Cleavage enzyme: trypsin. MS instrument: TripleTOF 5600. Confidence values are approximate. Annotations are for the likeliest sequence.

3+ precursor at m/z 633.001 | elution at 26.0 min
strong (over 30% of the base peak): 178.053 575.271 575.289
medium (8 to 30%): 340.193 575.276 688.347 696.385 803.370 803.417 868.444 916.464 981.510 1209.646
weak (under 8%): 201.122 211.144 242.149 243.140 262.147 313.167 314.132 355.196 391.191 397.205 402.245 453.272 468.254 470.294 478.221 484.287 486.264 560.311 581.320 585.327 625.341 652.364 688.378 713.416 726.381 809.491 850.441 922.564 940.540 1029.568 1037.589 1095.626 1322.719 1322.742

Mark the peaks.
y2 at 262.15, y3 at 391.19, y4 at 478.22, y5 at 575.28, y6 at 688.35, y7 at 803.37, y8 at 916.46, y9 at 1029.57, b6 at 625.34, b7 at 726.38, b9 at 868.44, b10 at 981.51, b12 at 1209.65, b13 at 1322.72, b9-H2O at 850.44, PSE internal at 314.13, PIEL internal at 453.27

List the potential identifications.
GDPIELTAALIDIPSESR
Estimated probability: 99%

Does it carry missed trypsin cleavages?
Zero.

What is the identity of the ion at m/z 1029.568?
m/z 1029.568 represents y9, namely the last 9 residues (LIDIPSESR), charge 1+.